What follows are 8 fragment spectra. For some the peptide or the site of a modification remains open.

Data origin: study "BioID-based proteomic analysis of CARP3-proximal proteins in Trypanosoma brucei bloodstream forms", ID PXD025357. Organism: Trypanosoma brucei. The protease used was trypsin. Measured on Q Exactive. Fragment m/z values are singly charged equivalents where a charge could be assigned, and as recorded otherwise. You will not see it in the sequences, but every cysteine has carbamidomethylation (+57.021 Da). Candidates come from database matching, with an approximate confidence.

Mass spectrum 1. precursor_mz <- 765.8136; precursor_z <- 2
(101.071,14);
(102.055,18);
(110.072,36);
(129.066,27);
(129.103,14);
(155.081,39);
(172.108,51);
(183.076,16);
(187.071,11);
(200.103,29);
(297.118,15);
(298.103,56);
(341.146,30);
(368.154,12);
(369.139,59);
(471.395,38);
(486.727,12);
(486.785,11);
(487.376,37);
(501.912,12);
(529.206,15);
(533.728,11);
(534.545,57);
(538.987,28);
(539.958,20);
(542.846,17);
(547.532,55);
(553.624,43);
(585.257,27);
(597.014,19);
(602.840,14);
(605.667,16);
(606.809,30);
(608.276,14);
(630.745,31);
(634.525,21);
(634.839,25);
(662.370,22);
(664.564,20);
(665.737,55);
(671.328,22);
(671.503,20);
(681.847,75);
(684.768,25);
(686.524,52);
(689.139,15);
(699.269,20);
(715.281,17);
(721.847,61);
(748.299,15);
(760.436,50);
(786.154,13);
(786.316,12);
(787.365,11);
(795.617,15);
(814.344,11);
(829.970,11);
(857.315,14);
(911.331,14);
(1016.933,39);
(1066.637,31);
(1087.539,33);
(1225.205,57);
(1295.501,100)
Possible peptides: none found

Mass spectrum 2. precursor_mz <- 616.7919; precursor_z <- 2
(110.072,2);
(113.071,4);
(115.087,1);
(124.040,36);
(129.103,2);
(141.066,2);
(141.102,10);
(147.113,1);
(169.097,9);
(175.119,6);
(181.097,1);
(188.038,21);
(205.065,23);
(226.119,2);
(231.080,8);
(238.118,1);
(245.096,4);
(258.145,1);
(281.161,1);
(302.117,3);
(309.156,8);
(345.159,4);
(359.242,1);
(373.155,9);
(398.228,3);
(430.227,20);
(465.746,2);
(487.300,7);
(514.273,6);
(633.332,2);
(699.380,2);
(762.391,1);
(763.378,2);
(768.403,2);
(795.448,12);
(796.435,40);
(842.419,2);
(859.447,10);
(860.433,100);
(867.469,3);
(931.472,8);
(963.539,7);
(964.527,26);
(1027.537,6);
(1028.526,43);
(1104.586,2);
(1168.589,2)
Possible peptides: not identified

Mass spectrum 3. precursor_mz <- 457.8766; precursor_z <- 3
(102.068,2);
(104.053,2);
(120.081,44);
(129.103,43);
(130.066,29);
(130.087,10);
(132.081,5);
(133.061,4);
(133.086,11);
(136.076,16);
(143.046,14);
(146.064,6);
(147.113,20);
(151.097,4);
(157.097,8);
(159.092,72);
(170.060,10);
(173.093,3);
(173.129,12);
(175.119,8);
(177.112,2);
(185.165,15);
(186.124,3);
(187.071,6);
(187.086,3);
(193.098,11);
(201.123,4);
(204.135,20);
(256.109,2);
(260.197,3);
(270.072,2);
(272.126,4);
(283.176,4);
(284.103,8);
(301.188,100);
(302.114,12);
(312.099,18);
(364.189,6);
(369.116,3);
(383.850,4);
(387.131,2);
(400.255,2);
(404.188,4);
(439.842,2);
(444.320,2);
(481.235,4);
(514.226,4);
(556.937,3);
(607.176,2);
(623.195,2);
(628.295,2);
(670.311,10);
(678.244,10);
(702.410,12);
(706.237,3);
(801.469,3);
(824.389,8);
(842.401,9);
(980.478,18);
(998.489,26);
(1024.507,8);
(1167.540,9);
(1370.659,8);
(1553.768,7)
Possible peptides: no peptide assigned

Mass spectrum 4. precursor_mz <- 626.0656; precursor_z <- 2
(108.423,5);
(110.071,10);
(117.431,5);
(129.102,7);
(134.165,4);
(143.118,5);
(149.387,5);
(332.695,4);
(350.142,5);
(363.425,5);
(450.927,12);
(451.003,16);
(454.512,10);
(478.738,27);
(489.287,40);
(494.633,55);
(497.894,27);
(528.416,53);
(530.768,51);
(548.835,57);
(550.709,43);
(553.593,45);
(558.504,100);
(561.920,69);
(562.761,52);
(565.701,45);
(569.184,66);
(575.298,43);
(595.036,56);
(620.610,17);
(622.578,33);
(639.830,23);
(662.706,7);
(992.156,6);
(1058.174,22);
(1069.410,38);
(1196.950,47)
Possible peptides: not identified

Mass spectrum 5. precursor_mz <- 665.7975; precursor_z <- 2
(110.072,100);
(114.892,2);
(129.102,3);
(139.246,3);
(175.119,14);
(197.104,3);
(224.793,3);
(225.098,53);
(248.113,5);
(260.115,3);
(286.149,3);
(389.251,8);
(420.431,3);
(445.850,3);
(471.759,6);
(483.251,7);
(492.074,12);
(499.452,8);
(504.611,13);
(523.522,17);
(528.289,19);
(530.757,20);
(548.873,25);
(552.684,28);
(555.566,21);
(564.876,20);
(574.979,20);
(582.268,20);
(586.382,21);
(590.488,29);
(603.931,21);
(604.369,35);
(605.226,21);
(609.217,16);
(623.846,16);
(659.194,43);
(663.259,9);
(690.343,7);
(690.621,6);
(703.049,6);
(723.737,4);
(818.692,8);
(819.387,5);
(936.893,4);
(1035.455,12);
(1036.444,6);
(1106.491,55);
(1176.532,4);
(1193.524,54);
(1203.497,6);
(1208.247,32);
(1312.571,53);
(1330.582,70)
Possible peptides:
1. HSCDEVIWER (prob. 30%)
2. something unlisted (prob. 70%)
Peak assignments: 110.072: imm H; 175.119: y1; 197.104: a2; 225.098: b2; 286.149: y2-18; 1106.491: y8; 1193.524: y9; 1330.582: p

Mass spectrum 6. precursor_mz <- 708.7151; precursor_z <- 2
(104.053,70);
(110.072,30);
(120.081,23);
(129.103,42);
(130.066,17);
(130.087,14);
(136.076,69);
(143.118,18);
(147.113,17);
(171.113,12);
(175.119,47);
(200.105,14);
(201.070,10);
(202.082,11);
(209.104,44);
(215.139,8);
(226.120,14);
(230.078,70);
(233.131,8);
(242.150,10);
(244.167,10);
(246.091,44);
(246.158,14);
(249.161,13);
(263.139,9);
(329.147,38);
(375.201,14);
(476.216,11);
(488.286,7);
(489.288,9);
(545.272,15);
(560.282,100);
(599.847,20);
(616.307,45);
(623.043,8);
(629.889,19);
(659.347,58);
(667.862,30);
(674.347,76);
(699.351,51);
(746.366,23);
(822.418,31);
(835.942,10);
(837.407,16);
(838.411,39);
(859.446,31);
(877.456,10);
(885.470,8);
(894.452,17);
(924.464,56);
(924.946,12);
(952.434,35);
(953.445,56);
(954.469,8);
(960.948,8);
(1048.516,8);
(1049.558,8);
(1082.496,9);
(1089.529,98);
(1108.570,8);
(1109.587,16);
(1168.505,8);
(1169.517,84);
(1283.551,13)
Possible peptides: no peptide assigned

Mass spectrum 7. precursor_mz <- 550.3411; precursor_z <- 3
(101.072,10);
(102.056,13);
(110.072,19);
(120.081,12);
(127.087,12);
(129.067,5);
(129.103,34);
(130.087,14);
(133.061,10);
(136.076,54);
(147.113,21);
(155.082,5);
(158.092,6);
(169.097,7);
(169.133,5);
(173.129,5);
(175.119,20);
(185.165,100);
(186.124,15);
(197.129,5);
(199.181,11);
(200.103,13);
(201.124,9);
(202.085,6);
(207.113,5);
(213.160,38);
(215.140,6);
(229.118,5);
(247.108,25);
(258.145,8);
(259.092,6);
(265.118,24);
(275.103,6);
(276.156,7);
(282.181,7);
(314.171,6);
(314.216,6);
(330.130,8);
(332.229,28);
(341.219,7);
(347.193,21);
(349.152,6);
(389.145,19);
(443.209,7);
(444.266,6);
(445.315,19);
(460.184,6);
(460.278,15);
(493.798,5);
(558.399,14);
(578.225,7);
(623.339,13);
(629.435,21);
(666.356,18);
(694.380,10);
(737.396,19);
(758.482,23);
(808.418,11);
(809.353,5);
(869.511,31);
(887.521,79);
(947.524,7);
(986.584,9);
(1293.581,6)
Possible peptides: unassigned

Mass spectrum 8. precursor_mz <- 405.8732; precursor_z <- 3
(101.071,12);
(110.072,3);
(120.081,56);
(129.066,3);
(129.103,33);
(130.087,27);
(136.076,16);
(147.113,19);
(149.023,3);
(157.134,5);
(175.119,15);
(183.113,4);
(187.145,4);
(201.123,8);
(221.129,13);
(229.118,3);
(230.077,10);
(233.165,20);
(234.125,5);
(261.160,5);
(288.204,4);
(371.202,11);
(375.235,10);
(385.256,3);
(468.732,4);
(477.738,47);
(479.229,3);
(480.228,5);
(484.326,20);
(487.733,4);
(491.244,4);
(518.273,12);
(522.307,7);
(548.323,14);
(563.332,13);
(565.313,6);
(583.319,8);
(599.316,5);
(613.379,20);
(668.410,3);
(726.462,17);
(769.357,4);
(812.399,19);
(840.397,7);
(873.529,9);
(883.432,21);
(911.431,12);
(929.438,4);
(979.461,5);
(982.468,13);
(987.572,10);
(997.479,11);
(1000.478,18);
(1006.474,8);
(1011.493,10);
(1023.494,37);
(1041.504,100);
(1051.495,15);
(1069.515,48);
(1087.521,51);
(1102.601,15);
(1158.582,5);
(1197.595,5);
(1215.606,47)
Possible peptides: none found